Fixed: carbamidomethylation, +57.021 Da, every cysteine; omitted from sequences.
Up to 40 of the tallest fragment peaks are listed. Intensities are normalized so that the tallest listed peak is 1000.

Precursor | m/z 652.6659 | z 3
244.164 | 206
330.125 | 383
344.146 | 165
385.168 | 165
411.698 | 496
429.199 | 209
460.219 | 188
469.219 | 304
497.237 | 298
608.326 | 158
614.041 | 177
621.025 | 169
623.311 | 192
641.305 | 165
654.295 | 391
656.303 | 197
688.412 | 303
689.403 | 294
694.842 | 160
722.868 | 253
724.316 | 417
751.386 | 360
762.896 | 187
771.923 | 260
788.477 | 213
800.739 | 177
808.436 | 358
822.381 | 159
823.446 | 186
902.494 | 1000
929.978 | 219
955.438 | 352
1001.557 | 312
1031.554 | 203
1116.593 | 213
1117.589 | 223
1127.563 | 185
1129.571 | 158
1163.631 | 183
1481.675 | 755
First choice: QKEEPEVDVDVWEILK, 0.90
Calculated monoisotopic mass: 1954.9888 Da
Error: -6.6 ppm
Bond coverage: 5 of 15
Ion assignments: 902.494: y7, 411.698: b7-H2O^2, 724.316: b6-NH3, 955.438: b8, 1001.557: y8, 469.219: b8-H2O^2, 688.412: y5, 497.237: b4-H2O, 1117.589: y9 isotope, 1116.593: y9, 429.199: internal VDVD, 344.146: internal EVD, 608.326: y10^2

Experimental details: Sample details: extract: PBS wash with protease inhibitors. Protease used: trypsin. Instrument used: timsTOF Pro.